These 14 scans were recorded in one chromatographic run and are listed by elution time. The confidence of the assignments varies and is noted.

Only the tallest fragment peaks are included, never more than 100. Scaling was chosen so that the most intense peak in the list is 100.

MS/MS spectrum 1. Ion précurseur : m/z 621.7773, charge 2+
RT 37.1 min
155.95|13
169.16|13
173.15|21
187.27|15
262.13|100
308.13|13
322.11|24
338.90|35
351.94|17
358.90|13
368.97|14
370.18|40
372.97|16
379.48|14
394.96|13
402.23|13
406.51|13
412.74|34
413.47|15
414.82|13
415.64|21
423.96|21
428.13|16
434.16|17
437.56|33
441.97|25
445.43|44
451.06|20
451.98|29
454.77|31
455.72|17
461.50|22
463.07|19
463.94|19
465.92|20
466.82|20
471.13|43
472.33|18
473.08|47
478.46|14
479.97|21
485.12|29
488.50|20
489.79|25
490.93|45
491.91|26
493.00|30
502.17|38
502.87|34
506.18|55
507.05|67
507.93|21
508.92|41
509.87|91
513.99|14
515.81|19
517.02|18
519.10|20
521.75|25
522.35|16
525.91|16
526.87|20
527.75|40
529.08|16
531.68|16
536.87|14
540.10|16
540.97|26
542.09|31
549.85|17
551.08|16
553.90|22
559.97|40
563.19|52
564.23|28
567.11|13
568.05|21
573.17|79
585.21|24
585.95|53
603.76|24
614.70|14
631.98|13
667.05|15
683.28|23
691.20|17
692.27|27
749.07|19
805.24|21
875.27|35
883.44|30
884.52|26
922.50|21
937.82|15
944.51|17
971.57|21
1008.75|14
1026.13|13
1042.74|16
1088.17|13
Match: TVS[+79.9663]PSKGEDSR
Confidence: medium, 65%
Competing matches: TVSPS[+79.9663]KGEDSR (very low, 10%)
Precursor neutral mass: 1241.540 Da
Assignments (best match): [(262.13, "y2"), (506.18, "y4"), (563.19, "y5"), (691.20, "y6"), (875.27, "y8"), (944.51, "y9-H3PO4"), (883.44, "b9-H3PO4"), (173.15, "a2"), (573.17, "precursor-H3PO4++")]

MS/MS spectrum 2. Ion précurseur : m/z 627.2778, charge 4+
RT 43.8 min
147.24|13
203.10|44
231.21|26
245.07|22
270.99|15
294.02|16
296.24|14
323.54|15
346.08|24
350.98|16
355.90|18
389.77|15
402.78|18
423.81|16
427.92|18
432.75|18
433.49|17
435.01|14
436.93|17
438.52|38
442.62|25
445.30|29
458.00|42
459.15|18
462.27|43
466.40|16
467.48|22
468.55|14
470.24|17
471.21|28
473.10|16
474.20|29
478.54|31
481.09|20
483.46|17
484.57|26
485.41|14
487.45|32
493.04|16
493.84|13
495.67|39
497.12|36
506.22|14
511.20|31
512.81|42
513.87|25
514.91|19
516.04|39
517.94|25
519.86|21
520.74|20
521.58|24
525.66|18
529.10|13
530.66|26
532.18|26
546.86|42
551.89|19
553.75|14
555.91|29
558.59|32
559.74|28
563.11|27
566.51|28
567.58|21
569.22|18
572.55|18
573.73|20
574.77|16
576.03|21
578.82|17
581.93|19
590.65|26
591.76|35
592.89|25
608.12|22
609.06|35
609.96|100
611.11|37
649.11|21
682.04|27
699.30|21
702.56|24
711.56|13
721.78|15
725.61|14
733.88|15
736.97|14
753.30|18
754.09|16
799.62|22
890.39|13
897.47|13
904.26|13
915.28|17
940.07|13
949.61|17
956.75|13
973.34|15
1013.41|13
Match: none found
Precursor neutral mass: 2505.082 Da

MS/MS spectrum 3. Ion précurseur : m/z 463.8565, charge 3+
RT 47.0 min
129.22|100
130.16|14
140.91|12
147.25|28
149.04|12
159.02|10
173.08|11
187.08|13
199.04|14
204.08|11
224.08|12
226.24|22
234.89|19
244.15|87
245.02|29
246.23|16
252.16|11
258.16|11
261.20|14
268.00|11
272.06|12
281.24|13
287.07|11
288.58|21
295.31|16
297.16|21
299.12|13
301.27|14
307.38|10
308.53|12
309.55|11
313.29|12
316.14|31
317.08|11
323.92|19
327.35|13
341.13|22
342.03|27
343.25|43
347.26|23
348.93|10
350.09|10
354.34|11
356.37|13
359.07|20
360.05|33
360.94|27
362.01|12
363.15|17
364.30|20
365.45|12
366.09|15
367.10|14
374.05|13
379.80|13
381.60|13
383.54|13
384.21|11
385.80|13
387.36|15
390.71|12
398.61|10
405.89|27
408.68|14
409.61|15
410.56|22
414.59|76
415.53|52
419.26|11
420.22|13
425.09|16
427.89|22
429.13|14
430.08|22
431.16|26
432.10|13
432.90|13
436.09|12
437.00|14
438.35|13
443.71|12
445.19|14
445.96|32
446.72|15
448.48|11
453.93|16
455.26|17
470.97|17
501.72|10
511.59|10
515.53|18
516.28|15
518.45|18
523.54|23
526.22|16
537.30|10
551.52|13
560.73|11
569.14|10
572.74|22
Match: no confident match
Precursor neutral mass: 1388.548 Da

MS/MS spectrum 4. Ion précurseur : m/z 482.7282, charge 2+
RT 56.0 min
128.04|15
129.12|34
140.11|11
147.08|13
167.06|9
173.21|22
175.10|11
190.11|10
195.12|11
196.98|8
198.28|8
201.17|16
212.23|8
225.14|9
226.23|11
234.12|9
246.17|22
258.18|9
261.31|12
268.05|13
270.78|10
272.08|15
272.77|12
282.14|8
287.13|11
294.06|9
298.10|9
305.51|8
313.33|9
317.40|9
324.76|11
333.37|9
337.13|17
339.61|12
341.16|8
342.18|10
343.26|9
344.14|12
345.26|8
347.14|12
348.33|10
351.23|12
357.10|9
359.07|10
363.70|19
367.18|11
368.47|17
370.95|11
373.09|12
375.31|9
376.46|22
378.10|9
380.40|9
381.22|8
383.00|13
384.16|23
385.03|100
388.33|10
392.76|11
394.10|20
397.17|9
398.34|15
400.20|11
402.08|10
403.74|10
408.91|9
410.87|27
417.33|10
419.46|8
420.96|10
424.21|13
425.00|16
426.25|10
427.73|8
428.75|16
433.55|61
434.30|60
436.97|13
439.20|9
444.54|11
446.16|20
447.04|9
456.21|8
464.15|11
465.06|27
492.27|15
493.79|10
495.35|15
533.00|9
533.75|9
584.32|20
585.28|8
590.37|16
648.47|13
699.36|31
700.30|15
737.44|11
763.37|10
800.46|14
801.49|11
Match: QS[+79.9663]HFLPR
Confidence: very low, 30%
Precursor neutral mass: 963.442 Da
Assignments: [(175.10, "y1"), (272.08, "y2"), (385.03, "y3"), (268.05, "a2"), (433.55, "precursor-H3PO4++")]

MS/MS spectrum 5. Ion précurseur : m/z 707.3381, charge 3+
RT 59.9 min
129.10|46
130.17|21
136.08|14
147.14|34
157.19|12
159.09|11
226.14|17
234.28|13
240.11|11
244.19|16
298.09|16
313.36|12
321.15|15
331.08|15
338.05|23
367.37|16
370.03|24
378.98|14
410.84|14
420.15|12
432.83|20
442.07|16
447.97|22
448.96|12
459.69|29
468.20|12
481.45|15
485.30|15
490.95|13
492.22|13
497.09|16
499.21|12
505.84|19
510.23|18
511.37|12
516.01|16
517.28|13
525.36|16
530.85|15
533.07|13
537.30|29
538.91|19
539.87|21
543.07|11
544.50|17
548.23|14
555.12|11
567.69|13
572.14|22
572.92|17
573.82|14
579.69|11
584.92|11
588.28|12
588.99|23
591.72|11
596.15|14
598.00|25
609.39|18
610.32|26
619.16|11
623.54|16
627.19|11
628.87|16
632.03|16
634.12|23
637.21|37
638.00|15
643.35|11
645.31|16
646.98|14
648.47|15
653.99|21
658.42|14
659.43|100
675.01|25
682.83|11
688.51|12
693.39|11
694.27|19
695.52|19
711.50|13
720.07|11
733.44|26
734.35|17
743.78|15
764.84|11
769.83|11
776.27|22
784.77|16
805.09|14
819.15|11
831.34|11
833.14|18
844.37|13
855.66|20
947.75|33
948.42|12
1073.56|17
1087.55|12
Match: KPST[+79.9663]VSEHSLQIHNDGYK
Confidence: very low, 30%
Competing matches: KPSTVS[+79.9663]EHSLQIHNDGYK (very low, 20%); KPSTVSEHS[+79.9663]LQIHNDGYK (very low, 15%); KPS[+79.9663]TVSEHSLQIHNDGYK (very low, 10%)
Precursor neutral mass: 2118.992 Da
Assignments (best match): [(147.14, "y1"), (596.15, "y5"), (733.44, "y6"), (1087.55, "y9"), (544.50, "y9++"), (226.14, "b2"), (517.28, "b9++"), (129.10, "y1-H2O"), (588.99, "b11-H3PO4++"), (367.37, "y3 or y6++"), (947.75, "y16++ or y17-H3PO4++"), (675.01, "precursor-H3PO4+++"), (136.08, "immonium Y")]

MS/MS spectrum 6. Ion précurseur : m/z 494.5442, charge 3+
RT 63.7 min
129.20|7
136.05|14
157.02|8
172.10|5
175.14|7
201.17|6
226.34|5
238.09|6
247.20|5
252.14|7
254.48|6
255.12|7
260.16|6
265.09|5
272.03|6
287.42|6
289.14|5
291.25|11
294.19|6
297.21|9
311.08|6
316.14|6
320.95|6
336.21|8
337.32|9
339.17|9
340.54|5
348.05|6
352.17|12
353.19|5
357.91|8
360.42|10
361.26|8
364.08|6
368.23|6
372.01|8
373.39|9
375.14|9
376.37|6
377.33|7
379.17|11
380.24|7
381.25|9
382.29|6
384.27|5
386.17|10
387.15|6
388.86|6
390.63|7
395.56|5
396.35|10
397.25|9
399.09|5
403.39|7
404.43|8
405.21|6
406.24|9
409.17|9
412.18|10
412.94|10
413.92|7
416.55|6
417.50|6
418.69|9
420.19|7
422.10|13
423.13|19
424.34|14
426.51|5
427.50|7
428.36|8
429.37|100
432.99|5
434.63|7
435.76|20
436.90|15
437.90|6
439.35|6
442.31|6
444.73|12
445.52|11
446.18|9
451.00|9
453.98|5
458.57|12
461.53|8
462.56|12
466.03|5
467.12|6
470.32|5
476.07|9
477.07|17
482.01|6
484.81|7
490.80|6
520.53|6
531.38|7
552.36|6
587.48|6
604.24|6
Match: none found
Precursor neutral mass: 1480.611 Da

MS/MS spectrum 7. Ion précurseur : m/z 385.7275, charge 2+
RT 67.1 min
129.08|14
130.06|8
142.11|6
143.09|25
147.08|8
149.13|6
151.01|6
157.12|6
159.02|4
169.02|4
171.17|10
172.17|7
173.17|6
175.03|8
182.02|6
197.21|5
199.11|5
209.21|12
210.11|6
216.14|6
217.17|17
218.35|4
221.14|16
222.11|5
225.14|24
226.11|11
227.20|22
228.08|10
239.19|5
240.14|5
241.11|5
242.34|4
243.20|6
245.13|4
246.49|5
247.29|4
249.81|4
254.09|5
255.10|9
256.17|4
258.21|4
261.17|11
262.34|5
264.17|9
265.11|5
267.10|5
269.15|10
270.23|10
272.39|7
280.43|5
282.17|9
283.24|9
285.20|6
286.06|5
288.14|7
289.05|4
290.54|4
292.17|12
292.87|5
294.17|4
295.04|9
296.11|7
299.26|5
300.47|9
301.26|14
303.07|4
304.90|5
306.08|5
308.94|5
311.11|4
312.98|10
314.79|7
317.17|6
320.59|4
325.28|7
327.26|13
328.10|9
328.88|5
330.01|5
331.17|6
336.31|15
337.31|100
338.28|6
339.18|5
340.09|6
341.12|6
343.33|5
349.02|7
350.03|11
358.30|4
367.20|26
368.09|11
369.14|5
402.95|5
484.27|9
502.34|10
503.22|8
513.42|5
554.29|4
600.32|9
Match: no reliable match
Precursor neutral mass: 769.440 Da

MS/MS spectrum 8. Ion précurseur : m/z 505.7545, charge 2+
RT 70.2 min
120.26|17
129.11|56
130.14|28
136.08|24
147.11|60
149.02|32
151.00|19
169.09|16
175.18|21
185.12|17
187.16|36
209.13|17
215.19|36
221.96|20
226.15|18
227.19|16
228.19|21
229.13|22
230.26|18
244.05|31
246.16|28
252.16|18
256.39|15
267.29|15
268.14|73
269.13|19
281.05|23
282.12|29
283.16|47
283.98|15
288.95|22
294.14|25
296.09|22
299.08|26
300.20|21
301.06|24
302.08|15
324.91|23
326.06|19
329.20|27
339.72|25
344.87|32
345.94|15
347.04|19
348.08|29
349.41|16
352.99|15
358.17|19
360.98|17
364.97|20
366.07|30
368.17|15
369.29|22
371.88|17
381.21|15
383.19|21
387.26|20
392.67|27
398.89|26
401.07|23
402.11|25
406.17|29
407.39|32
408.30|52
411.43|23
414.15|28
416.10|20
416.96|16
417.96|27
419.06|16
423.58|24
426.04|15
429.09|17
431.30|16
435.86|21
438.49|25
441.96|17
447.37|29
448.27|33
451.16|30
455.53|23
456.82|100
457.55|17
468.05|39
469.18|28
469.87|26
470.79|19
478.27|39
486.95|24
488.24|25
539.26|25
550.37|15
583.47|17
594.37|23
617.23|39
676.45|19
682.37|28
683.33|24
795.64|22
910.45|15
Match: KAEKPET[+79.9663]K
Confidence: low, 55%
Competing matches: LTEQKS[+79.9663]PK (very low, 10%)
Precursor neutral mass: 1009.494 Da
Assignments (best match): [(147.11, "y1"), (301.06, "a3")]

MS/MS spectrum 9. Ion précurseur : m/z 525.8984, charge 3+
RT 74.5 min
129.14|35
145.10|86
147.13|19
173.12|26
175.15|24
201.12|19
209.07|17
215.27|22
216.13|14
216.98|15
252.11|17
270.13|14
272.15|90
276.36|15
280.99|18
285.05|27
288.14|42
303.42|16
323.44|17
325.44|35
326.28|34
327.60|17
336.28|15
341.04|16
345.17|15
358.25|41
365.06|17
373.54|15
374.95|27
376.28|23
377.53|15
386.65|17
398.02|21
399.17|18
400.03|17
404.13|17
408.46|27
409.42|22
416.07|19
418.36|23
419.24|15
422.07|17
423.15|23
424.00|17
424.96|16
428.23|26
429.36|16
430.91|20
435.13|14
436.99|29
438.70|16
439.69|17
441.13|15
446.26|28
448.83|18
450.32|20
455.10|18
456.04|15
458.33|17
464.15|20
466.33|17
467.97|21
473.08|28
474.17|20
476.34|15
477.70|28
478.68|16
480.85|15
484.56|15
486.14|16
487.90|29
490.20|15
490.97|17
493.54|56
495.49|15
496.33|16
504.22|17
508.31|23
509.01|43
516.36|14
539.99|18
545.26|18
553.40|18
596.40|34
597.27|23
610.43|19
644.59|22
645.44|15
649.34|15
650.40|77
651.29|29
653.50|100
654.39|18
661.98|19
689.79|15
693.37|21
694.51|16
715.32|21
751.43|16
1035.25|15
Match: no reliable match
Precursor neutral mass: 1574.673 Da

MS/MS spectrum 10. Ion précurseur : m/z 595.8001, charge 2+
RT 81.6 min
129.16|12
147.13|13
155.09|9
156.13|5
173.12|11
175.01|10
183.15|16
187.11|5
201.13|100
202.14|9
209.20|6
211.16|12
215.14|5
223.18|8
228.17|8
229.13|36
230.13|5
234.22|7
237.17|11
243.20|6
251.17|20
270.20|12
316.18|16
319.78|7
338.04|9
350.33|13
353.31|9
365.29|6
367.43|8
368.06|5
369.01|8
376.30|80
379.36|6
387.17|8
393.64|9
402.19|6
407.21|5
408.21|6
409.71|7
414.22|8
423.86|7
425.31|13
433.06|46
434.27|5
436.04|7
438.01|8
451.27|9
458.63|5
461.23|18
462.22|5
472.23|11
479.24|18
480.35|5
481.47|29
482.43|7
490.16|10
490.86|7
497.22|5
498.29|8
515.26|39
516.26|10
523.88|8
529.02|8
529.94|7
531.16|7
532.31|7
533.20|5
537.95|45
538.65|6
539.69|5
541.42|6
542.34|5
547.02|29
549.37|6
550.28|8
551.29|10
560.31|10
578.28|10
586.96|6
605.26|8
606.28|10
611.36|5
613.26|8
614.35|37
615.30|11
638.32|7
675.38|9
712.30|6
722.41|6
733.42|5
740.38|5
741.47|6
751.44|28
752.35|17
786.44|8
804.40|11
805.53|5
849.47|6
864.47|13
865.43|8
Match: EVLHVKADS[+79.9663]L
Confidence: high, 98%
Calculated monoisotopic mass: 1189.5744 Da; Matched intensity: 50%; Organism: Saccharomyces cerevisiae; Precursor neutral mass: 1189.586 Da
Assignments: [(414.22, "y3"), (613.26, "y5"), (712.30, "y6"), (849.47, "y7"), (425.31, "y7++"), (229.13, "b2"), (479.24, "b4"), (578.28, "b5"), (316.18, "y3-H3PO4"), (387.17, "y4-H3PO4"), (515.26, "y5-H3PO4"), (614.35, "y6-H3PO4"), (751.44, "y7-H3PO4"), (376.30, "y7-H3PO4++"), (864.47, "y8-H3PO4"), (433.06, "y8-H3PO4++"), (211.16, "b2-H2O"), (461.23, "b4-H2O"), (560.31, "b5-H2O"), (451.27, "a4"), (201.13, "a2 or y2-H3PO4"), (547.02, "precursor-H3PO4++"), (462.22, "b4-H2O isotope"), (480.35, "b4 isotope"), (516.26, "y5-H3PO4 isotope"), (615.30, "y6-H3PO4 isotope"), (752.35, "y7-H3PO4 isotope"), (865.43, "y8-H3PO4 isotope")]

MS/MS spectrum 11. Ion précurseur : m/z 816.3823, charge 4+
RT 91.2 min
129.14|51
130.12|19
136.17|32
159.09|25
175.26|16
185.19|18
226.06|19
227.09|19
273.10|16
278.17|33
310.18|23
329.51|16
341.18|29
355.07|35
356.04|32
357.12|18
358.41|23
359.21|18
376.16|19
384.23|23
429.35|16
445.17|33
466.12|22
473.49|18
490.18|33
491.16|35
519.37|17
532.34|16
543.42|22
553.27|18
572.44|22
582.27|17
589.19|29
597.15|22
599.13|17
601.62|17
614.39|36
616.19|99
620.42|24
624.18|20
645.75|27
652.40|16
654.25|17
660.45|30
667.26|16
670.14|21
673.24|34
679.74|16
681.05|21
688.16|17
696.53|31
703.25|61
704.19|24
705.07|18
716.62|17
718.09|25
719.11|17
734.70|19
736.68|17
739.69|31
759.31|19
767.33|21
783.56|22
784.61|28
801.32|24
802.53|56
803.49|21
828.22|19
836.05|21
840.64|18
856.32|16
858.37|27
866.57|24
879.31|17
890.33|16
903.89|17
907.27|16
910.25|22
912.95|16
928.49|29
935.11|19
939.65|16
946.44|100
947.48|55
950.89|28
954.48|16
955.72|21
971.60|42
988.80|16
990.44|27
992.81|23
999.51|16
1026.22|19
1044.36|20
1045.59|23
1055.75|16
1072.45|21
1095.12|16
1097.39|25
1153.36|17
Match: KLDEDSIGLTLS[+79.9663]PDKDHEDGSQVSPTQDR
Confidence: fairly high, 85%
Competing matches: KLDEDSIGLTLSPDKDHEDGS[+79.9663]QVSPTQDR (very low, 10%)
Calculated monoisotopic mass: 3261.4674 Da; Matched intensity: 18%; Organism: Saccharomyces cerevisiae; Precursor neutral mass: 3261.500 Da
Assignments (best match): [(175.26, "y1"), (519.37, "y4"), (616.19, "y5"), (703.25, "y6"), (802.53, "y7"), (801.32, "b7"), (858.37, "b8"), (971.60, "b9"), (1072.45, "b10"), (1095.12, "b19++"), (999.51, "y9-H2O"), (954.48, "b9-NH3"), (704.19, "y6 isotope"), (803.49, "y7 isotope")]

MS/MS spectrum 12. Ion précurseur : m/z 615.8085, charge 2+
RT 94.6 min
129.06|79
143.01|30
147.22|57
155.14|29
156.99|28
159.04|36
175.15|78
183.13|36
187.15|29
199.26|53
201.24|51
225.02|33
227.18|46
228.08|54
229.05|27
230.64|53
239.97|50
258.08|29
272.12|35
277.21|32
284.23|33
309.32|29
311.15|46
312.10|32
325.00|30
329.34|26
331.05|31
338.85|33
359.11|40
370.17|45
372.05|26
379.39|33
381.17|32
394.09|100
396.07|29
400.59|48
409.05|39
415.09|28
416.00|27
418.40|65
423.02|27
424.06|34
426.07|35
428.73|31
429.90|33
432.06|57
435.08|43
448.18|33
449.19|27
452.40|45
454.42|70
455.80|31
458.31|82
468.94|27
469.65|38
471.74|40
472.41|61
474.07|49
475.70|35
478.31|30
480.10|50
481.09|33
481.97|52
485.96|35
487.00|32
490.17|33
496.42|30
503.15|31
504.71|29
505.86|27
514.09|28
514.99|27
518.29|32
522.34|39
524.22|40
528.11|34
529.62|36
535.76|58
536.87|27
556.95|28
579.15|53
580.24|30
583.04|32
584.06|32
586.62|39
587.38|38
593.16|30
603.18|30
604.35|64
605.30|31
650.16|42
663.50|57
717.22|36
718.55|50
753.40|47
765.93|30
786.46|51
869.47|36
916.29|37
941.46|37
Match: unknown
Precursor neutral mass: 1229.602 Da

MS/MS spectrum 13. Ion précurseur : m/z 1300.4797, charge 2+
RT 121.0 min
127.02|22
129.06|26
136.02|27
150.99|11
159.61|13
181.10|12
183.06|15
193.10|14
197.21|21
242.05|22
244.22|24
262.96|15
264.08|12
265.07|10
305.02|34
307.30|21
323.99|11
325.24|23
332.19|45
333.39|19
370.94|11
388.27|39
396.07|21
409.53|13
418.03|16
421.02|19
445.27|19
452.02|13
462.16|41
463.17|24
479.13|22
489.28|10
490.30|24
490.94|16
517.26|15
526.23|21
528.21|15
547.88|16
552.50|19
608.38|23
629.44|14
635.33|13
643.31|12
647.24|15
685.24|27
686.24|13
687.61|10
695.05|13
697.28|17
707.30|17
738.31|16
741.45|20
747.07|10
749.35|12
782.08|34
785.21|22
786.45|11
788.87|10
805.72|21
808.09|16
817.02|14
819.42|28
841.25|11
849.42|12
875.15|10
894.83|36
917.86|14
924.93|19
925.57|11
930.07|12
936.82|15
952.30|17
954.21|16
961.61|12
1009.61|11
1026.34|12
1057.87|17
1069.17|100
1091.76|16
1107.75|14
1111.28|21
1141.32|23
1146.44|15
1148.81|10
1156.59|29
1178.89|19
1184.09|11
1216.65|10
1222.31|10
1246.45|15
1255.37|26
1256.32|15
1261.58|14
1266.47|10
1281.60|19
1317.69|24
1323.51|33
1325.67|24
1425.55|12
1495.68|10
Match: GVGYIYES[+79.9663]EVS[+79.9663]DDEDSSTEAC[+57.0215]K
Confidence: medium, 75%
Competing matches: GVGYIY[+79.9663]ESEVS[+79.9663]DDEDSSTEAC[+57.0215]K (very low, 5%)
Organism: Saccharomyces cerevisiae; Precursor neutral mass: 2598.945 Da
Assignments (best match): [(695.05, "y6"), (1026.34, "y9"), (1141.32, "y10"), (490.30, "b5"), (635.33, "b6-H2O"), (1246.45, "b11-H3PO4"), (462.16, "a5"), (129.06, "a2 or y1-H2O"), (782.08, "y7 or b7"), (136.02, "immonium Y")]

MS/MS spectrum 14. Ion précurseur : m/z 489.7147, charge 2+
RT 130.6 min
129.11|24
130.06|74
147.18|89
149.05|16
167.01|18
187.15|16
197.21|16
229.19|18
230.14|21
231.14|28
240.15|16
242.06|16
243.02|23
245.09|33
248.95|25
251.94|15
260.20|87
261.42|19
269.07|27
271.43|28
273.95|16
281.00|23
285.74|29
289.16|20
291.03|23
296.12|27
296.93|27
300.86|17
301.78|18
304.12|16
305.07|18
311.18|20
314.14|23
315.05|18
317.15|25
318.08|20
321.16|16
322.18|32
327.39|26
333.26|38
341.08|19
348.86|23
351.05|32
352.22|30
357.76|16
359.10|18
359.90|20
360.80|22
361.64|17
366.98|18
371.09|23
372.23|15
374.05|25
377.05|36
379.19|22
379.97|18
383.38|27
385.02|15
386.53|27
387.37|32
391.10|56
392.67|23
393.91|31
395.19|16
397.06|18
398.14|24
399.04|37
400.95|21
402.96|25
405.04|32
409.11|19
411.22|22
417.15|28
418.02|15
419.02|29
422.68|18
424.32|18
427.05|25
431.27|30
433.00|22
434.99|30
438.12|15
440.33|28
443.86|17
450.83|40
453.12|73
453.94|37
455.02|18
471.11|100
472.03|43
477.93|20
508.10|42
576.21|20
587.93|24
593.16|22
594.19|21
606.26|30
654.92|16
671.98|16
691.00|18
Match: no peptide assigned
Precursor neutral mass: 977.415 Da

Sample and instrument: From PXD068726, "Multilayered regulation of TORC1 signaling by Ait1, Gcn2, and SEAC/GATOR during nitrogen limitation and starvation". Sample species: Saccharomyces cerevisiae. The study examines how the TORC1 regulators Ait1, Gcn2 and SEAC/GATOR tune TORC1 signalling in budding yeast as cells shift from glutamine to proline medium and then to complete nitrogen starvation. Phosphoproteomics, with total protein measured from the enrichment flow-through, is compared across mutant strains and nitrogen conditions. Proteins reduced/alkylated (TCEP, iodoacetamide), digested with LysC then trypsin, C18 desalted, phosphopeptides enriched with Ti(IV)-IMAC (flow-through kept for total protein); label-free LC-MS/MS on Orbitrap Fusion Lumos. The protease here was trypsin. The experiment used Orbitrap Fusion Lumos as its mass spectrometer. Fragment m/z values are accurate only to about 0.5.